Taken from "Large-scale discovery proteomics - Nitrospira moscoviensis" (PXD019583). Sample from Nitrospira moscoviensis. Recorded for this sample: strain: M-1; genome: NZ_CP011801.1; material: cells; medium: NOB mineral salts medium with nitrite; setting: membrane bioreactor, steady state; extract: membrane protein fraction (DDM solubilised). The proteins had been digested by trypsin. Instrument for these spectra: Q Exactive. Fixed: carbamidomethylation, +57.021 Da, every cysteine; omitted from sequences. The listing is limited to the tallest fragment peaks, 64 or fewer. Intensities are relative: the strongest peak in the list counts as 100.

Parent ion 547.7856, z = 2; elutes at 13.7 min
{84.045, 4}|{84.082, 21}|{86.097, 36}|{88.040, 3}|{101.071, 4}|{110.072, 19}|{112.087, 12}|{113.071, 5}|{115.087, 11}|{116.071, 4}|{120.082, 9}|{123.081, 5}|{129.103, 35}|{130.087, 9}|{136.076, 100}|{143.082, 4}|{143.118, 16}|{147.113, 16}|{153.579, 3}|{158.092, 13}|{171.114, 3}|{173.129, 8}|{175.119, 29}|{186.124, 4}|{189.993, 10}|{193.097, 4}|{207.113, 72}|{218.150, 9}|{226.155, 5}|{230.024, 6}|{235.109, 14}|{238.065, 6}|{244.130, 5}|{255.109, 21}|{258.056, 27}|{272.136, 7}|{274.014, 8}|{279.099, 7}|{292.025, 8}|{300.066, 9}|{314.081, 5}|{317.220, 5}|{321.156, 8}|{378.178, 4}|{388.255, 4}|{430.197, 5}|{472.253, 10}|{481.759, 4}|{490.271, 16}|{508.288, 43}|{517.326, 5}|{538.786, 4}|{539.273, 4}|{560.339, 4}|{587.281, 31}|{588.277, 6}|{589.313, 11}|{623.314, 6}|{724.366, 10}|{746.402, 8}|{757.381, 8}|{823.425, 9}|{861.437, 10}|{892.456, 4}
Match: DRVTDIGYR - confident
PTMs: none
Precursor mass error: +4.6 ppm
Matched intensity: 49%
From protein: Lipoprotein (NITMOv2_3000, A0A0K2GEN5)
Residues: 105-113
Organism: Nitrospira moscoviensis
Neutral mass: 1093.557 Da
Order not fixed by the main ion series: I6-G7
Fragment annotation: 136.08 is Y immonium | 508.29 is y4 | 86.10 is L/I immonium | 587.28 is b5 | 175.12 is y1 | 255.11 is b2-NH3 | 490.27 is y8^2+ | 143.12 is int(IG-CO) | 158.09 is y1-NH3 | 112.09 is R-NH3 immonium | 472.25 is b4 | 724.37 is y6 | 823.43 is y7 | 757.38 is b7 | 321.16 is y2-NH3 | 272.14 is b2 | 623.31 is y5 | 538.79 is p-H2O^2+ | 539.27 is p-NH3^2+ | 378.18 is y3-NH3 | 481.76 is y8-NH3^2+ | 171.11 is int(IG) | 88.04 is a1